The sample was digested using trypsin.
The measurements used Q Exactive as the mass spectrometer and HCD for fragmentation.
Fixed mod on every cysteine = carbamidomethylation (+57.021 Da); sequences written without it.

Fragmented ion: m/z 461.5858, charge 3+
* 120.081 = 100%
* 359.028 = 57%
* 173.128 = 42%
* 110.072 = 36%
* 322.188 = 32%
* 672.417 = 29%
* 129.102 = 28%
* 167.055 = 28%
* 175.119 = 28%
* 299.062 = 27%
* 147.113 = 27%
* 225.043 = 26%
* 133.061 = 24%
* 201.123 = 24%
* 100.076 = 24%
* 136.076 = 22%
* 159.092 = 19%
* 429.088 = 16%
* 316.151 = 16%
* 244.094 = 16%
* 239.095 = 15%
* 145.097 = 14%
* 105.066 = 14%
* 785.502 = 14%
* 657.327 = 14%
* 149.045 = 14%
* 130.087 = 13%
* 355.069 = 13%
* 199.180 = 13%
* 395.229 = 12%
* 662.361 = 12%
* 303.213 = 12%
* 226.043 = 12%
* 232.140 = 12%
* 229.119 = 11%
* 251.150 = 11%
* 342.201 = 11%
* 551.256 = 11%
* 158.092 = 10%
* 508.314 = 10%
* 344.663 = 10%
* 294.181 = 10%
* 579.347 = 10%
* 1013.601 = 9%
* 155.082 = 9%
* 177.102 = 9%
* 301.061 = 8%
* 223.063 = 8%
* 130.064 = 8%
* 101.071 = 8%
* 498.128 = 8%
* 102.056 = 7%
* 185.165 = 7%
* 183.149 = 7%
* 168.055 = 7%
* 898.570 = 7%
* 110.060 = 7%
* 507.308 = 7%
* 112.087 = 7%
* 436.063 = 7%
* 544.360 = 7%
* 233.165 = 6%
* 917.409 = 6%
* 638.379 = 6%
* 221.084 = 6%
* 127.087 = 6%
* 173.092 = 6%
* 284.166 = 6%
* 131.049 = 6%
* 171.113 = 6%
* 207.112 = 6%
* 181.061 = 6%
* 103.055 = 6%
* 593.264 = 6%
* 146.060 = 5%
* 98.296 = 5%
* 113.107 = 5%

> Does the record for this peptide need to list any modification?
The answer is no.

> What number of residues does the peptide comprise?
12 residues in total.

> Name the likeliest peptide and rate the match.
SLRDQGFALTFK
Est. probability: 99%

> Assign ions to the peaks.
101.071 = imm Q, 112.087 = imm R-NH3, 120.081 = imm F, 129.102 = y1-H2O, 130.087 = y1-NH3, 147.113 = y1, 173.128 = a2, 201.123 = b2, 294.181 = y2, 395.229 = y3, 508.314 = y4, 579.347 = y5, 657.327 = b6

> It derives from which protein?
Dolichyl-diphosphooligosaccharide--protein glycosyltransferase 48 kDa subunit (RRG08_023381, A0AAE1BEE9), residues 44 to 55.